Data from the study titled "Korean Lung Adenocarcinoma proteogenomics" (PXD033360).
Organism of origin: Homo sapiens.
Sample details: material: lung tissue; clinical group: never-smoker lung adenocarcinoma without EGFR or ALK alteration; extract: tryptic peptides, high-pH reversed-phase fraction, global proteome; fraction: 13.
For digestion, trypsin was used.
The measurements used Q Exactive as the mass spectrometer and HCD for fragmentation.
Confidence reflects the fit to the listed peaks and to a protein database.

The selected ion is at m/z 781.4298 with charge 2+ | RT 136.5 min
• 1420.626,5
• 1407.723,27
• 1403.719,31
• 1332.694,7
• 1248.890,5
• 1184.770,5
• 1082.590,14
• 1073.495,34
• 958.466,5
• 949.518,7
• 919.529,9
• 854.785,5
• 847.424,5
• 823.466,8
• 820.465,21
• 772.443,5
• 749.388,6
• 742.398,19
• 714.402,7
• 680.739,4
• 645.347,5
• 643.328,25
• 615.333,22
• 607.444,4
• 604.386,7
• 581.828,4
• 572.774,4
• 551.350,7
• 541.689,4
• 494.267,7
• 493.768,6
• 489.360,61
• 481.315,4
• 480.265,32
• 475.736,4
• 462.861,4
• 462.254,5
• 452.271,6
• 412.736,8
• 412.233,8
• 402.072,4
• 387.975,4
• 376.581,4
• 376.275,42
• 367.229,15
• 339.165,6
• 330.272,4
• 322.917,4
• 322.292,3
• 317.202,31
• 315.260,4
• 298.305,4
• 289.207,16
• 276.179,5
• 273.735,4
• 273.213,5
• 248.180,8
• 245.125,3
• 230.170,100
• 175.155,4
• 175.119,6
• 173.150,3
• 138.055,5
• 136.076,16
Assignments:
376.28: y1
489.36: y2
604.39: y3
820.47: y5
919.53: y6
1082.59: y7
317.20: b1
480.27: b2
643.33: b3
742.40: b4
958.47: b6
1073.50: b7
462.25: b2-H2O
289.21: a1
452.27: a2
615.33: a3
714.40: a4
136.08: imm(Y)
230.17: cleaved tag
Interpretation: (+229.16)-SYYVSEDLK(+229.16) (confidence 99%)
Modified residues: a TMT 6/10/11-plex tag on the N-terminus and a TMT 6/10/11-plex tag on K9; Elemental formula: C66[13C]8H114N12[15N]2O22; Theoretical neutral mass: 1560.8441 Da; Share of listed intensity explained: 62%; Bond coverage: 7 of 8; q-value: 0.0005; Source protein: Switch-associated protein 70 (SWAP70, Q9UH65); Residues whose order the peaks leave open: S5-E6